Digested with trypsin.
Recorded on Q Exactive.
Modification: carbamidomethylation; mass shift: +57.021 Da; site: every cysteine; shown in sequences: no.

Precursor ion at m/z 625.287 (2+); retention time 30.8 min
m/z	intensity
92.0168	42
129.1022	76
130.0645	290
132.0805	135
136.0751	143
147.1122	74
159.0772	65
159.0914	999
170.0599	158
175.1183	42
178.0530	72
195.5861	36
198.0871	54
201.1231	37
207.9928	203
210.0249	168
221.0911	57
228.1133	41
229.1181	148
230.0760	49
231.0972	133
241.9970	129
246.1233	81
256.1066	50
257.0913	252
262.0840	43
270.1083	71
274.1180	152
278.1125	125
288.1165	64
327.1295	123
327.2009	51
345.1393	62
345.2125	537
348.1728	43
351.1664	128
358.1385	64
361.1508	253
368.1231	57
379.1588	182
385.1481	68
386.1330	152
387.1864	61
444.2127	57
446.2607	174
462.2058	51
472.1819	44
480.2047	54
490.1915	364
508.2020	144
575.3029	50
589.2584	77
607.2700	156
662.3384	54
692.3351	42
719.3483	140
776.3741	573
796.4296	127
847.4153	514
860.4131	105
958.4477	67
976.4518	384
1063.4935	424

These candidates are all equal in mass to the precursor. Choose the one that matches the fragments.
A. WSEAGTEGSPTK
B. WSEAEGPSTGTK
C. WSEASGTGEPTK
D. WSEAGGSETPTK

It's D: WSEAGGSETPTK. Compare the matched b and y ions: 8 for A, 6 for B, 7 for C and 11 for D.

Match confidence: near certain
Peaks accounted for:
| m/z | ion |
|---|---|
| 129.1022 | y1-H2O |
| 147.1122 | y1 |
| 159.0914 | immonium W |
| 231.0972 | int ET |
| 246.1233 | a2 |
| 256.1066 | b2-H2O |
| 270.1083 | int SEA-H2O |
| 274.1180 | b2 |
| 288.1165 | int SEA |
| 327.2009 | y3-H2O |
| 345.1393 | int SEAG |
| 345.2125 | y3 |
| 385.1481 | b3-H2O |
| 446.2607 | y4 |
| 575.3029 | y5 |
| 662.3384 | y6 |
| 719.3483 | y7 |
| 776.3741 | y8 |
| 847.4153 | y9 |
| 958.4477 | y10-H2O |
| 976.4518 | y10 |
| 1063.4935 | y11 |